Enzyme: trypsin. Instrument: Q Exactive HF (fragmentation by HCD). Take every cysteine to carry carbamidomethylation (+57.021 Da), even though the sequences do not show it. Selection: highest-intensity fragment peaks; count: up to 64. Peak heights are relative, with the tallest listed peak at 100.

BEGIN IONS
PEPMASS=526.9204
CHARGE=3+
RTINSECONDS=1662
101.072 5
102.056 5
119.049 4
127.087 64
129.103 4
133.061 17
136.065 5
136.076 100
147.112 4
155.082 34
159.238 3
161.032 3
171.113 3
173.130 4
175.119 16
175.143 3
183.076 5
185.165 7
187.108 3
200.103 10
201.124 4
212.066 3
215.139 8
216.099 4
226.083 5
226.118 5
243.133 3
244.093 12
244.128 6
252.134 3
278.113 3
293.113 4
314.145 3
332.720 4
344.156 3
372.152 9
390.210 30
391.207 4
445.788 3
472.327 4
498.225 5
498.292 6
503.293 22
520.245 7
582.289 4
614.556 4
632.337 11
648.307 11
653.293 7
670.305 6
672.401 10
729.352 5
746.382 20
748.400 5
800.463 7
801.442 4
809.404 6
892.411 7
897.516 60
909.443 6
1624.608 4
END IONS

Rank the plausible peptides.
1. AQNEQVYNELSQR | firm, 99%

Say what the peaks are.
175.119 = y1 +R, 390.210 = y3 +SQ, 503.293 = y4 +L, 632.337 = y5 +E, 746.382 = y6 +N, 909.443 = y7 +Y, 200.103 = b2 +AQ, 314.145 = b3 +N, 729.352 = y6-NH3, 892.411 = y7-NH3, 183.076 = b2-NH3, 653.293 = b6-NH3, 372.152 = QNE internal, 101.072 = imm Q, 102.056 = imm E, 136.076 = imm Y

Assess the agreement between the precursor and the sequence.
The calculated m/z is 526.9217, so the error is -2.5 ppm.